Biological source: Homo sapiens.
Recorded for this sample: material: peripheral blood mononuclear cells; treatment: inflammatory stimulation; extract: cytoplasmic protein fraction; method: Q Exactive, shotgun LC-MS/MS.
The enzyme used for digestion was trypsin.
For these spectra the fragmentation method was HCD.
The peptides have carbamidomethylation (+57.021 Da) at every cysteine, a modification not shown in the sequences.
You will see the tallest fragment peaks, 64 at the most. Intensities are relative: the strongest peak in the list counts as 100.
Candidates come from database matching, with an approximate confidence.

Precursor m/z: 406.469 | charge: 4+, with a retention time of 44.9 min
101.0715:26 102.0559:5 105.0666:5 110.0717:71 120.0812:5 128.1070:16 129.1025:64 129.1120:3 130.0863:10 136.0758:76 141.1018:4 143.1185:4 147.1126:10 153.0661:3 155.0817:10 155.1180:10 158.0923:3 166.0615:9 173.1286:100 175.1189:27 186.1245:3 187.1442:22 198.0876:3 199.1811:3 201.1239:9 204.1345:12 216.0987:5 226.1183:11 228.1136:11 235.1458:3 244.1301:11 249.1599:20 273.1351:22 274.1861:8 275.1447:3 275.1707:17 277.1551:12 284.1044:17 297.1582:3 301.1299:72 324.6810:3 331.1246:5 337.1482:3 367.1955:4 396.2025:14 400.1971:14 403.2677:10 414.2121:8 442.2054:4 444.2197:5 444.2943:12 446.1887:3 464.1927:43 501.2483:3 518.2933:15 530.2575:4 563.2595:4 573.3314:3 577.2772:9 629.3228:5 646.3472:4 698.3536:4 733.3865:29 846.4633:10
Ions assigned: 147.1126 [y1 +K], 204.1345 [y2 +G], 275.1707 [y3 +A], 403.2677 [y4 +K], 518.2933 [y5 +D], 646.3472 [y6 +Q], 733.3865 [y7 +S], 367.1955 [y7^2+], 846.4633 [y8 +I], 201.1239 [b2 +TV], 501.2483 [b4 +YH], 129.1025 [y1-H2O], 130.0863 [y1-NH3], 186.1245 [y2-H2O], 629.3228 [y6-NH3], 173.1286 [a2], 198.0876 [int. SQ-H2O], 216.0987 [int. SQ], 244.1301 [int. DK], 249.1599 [int. YL-CO], 273.1351 [int. YH-CO], 277.1551 [int. YL], 301.1299 [int. YH], 331.1246 [int. SQD], 400.1971 [int. VYH], 414.2121 [int. HYL], 464.1927 [int. YHY], 563.2595 [int. VYHY], 577.2772 [int. YHYL], 101.0715 [imm(Q)], 110.0717 [imm(H)], 136.0758 [imm(Y)]
Top hit: TVYHYLISQDKAGK, probability 99%
Modifications: none; Elemental formula: C74H115N19O22; Calculated mass: 1621.8464 Da; Protein: Tyrosine-protein kinase ZAP-70 (ZAP70, P43403); Location: 207-220; Observed mass: 1621.847 Da